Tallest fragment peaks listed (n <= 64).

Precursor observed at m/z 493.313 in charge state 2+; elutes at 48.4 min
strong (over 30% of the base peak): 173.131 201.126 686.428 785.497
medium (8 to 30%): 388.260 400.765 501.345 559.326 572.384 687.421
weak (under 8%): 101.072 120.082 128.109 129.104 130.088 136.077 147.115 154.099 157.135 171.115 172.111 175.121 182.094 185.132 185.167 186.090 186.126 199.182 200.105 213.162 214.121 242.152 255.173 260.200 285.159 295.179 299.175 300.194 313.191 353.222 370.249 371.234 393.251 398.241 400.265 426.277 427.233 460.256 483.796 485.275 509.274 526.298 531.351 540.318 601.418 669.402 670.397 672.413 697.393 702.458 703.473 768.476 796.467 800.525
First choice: SLVNAIQLK (firm, 99%)
PTMs: none
Theoretical neutral mass: 984.5968 Da
Bonds covered: 7 of 8
Precursor neutral mass: 984.611 Da
Identified fragments:
a2	173.131
b2	201.126
y7	785.497
y6	686.428
y5	572.384
y4	501.345
y3	388.260
y2	260.200
y3-NH3	371.234
y1-H2O	129.104
y1	147.115
y3-H2O	370.249
internal VN	214.121
internal VNA	285.159
internal AIQ	313.191
internal AI-CO	157.135
internal LV-CO	185.167
internal NAI	299.175
internal IQ	242.152
internal NAIQ	427.233
y6-NH3	669.402
b3	300.194
y7-NH3	768.476
internal LV	213.162
y1-NH3	130.088
internal NA	186.090
internal AI	185.132
Q immonium	101.072
internal AIQL	426.277
y7^2	393.251
b5	485.275
internal VN-CO	186.126

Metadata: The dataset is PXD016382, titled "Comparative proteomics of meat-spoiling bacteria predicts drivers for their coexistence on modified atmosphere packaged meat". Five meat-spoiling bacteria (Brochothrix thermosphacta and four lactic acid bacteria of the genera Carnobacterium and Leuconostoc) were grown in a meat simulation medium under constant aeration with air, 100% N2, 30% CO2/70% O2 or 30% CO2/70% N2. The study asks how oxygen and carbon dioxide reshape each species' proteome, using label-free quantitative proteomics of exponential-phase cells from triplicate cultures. Conditions of this sample: material: bacterial cells; medium: meat simulation medium; time: exponential growth phase. The proteins had been digested by trypsin. Fragmentation was carried out by HCD, with Q Exactive HF-X as the instrument.